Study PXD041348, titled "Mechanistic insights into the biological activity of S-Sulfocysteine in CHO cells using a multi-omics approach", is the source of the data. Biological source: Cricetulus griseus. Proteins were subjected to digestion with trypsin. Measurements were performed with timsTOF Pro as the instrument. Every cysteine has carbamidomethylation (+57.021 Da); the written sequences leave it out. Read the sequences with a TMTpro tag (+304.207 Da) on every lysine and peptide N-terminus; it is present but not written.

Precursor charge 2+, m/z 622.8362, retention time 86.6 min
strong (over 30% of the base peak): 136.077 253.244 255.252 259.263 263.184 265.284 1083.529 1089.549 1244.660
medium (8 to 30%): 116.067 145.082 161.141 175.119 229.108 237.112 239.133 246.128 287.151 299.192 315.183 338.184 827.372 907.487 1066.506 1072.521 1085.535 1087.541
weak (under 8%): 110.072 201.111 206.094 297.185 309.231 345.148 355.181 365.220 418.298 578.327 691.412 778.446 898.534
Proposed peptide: ICLSEYR, strong
Calculated monoisotopic mass: 1243.6555 Da | Mass error: +1.8 ppm | Explained intensity: 21% | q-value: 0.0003 | Observed mass: 1243.658 Da | Cleavage: one end was not made by the enzyme | Residues the ladder does not order: none
Peak assignments: 136.077 imm Y, 1244.660 precursor, 175.119 y1, 827.372 y6, 338.184 y2, 907.487 b5, 578.327 b2, 418.298 b1, 778.446 b4, 691.412 b3